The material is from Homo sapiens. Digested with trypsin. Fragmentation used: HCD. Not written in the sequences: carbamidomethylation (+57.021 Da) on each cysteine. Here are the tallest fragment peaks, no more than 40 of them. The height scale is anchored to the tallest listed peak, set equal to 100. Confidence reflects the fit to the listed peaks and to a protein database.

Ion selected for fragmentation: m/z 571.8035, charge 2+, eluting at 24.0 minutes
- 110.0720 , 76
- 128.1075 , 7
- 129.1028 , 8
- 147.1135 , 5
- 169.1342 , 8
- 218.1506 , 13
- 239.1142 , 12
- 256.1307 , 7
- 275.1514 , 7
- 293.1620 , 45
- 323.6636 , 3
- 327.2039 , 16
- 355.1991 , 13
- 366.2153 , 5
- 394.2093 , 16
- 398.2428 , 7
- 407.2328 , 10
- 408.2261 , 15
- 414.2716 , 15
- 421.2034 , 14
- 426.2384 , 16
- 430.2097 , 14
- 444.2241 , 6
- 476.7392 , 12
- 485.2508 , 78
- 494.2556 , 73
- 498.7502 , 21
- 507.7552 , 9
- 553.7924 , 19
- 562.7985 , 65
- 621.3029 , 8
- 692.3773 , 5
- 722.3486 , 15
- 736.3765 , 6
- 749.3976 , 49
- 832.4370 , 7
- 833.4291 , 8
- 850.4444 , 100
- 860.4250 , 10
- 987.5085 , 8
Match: (ac)-IHTGERPYK - 85%; else (ac)-LHTGERPYK - 15%
Modifications: acetylation on the N-terminus
Chemical formula: C51H79N15O15
Mass error: +3.9 ppm
Intensity explained: 74%
Precursor neutral mass: 1141.592 Da
Identified fragments for the leading candidate: immonium H at 110.0720; a1 at 128.1075; y1-H2O at 129.1028; y1 at 147.1135; HT internal at 239.1142; b2-H2O at 275.1514; b2 at 293.1620; a3 at 366.2153; b3 at 394.2093; y3 at 407.2328; TGER internal at 444.2241; y8-H2O^2 at 485.2508; y8^2 at 494.2556; b8^2 at 498.7502; p-H2O^2 at 562.7985; y5 at 692.3773; b6 at 736.3765; y6 at 749.3976; y7-H2O at 832.4370; b7 at 833.4291; y7 at 850.4444; y8 at 987.5085